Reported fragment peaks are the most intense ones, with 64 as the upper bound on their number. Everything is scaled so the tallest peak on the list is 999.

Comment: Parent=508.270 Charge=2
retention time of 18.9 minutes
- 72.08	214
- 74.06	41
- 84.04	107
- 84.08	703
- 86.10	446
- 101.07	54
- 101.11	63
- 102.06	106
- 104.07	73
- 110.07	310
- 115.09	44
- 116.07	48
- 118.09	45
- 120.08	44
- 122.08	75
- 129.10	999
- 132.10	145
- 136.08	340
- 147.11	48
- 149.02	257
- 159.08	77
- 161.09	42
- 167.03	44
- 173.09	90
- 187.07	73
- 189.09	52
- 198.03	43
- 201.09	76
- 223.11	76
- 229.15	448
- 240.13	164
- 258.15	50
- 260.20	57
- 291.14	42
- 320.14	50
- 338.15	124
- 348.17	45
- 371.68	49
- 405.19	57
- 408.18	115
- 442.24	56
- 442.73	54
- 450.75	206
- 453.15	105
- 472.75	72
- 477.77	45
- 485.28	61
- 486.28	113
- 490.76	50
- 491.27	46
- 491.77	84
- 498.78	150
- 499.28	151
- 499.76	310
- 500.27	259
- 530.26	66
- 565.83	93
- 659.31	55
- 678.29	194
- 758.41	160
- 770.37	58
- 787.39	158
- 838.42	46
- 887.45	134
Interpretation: KESAKDQPL
Assignment confidence: 0.90
Modified residues: none
Monoisotopic mass: 1014.5346 Da
Explained intensity: 38%
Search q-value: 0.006
From protein: A-kinase anchor protein 11 (AKAP11, Q9UKA4)
Matched peaks:
- imm E-H2O, 84.04
- imm K-NH3, 84.08
- imm L/I, 86.10
- imm Q, 101.07
- a1, 101.11
- imm E, 102.06
- y1, 132.10
- y2, 229.15
- b2-H2O, 240.13
- b2, 258.15
- b8^2, 442.73
- precursor-H2O^2, 499.28
- precursor-NH3^2, 499.76
- y7, 758.41
- b7-NH3, 770.37
- b7, 787.39
- y8, 887.45

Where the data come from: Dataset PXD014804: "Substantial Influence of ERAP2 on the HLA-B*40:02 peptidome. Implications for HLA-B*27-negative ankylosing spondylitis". Sample organism: Homo sapiens. The sample: strain: HMy2.C1R transfected with HLA-B*40:02; material: B lymphoblastoid cells; extract: HLA class I-bound peptides (W6/32 immunoaffinity, acid elution). Peptides analyzed as is, no protease digest. The peptide ions were fragmented by HCD; the mass spectrometer was Q Exactive.